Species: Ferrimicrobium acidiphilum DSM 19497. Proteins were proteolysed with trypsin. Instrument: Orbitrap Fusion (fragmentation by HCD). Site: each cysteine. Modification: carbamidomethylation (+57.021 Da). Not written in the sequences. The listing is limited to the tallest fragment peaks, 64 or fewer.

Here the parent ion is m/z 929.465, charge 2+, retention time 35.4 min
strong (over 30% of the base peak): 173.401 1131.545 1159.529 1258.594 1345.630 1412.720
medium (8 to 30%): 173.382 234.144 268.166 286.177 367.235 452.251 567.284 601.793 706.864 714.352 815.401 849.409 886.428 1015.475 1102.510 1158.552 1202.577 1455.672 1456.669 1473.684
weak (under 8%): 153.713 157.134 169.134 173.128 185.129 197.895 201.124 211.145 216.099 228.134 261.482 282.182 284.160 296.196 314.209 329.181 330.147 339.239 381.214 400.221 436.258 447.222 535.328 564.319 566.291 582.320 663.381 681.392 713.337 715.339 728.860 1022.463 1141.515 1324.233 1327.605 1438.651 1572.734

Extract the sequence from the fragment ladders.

Precursor at m/z 929.465 and 2+, hence neutral mass 1856.915 Da.

From the C-terminus, the y series, with water plus one proton (19.018) as its origin:
y2 234.144: +215.126 = tentatively K + S, order unknown
y3 381.214: +147.070 = F
y4 452.251: +71.037 = A
y5 567.284: +115.033 = possibly D
y6 714.352: +147.068 = F
y7 815.401: +101.049 = T
y8 886.428: +71.027 = A
y9 1015.475: +129.047 = possibly E
y10 1102.510: +87.035 = S
y11 1159.529: +57.019 = G
y12 1258.594: +99.065 = V
y13 1345.630: +87.036 = S
y14 1473.684: +128.054 = Q
y15 1572.734: +99.050 = V
Gap from the last y ion to MH+: 285.19 = residues left unassigned

b series, N-terminal residue first, counted from a proton (1.007):
b2 185.129: +184.122 = tentatively A + L/I, order unknown
b3 286.177: +101.048 = T

So far the sequence reads [184.122]TVQSVGS[129.047]ATF[115.033]AF[215.126], with masses in place of the unread parts.

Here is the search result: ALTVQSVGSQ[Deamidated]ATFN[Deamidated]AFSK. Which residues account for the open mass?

AL accounts for the 184.122 gap (calc. 184.121).
Q[Deamidated] accounts for the 129.047 gap (calc. 129.043).
N[Deamidated] accounts for the 115.033 gap (calc. 115.027).
SK accounts for the 215.126 gap (calc. 215.127).
Its calculated mass is 1856.916 Da, and the precursor gives 1856.915.

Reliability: firm
Ion assignments:
- 157.13: a2
- 173.13: int TV-CO
- 185.13: b2
- 201.12: int TV
- 216.10: int QS
- 228.13: int VQ
- 234.14: y2
- 268.17: b3-H2O
- 286.18: b3
- 296.20: int LTV-H2O
- 314.21: int LTV
- 329.18: int TVQ
- 367.24: b4-H2O
- 381.21: y3
- 452.25: y4
- 567.28: y5
- 582.32: b6-H2O
- 681.39: b7-H2O
- 714.35: y6
- 815.40: y7
- 886.43: y8
- 1015.48: y9
- 1102.51: y10
- 1141.52: y11-H2O
- 1159.53: y11
- 1258.59: y12
- 1327.61: y13-H2O
- 1345.63: y13
- 1455.67: y14-H2O
- 1456.67: y14-NH3
- 1473.68: y14
- 1572.73: y15